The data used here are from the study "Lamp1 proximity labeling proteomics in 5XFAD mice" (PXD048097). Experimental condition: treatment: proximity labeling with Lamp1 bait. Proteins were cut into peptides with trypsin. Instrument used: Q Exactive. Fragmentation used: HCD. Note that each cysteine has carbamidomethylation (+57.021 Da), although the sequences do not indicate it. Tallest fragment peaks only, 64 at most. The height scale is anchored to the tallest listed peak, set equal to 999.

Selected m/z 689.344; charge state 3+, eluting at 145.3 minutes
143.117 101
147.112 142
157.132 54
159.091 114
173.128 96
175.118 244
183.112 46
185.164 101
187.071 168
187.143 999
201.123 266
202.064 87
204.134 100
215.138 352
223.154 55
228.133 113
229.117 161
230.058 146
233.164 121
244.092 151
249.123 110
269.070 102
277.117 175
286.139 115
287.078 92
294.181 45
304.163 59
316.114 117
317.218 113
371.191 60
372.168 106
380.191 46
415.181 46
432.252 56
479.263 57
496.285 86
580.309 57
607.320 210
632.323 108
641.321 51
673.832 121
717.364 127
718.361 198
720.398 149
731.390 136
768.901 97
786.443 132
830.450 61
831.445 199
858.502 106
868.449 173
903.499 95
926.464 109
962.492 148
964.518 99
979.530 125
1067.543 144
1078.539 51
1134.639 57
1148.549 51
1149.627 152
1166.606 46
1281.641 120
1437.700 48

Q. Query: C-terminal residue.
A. Lysine, K.

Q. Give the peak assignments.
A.
187.14,a2
215.14,b2
868.45,y8
1067.54,y10
147.11,y1
731.39,y7
1281.64,y12
316.11,int. ADE
286.14,int. EVG
317.22,y3
926.46,y18^2
632.32,y6
204.13,y2
768.90,y15^2
371.19,int. VGVD
641.32,y12^2
1166.61,y11
415.18,int. ADEV

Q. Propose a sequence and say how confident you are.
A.
- TLADEVGVDVAQHVAEDLGK (confidence 90%)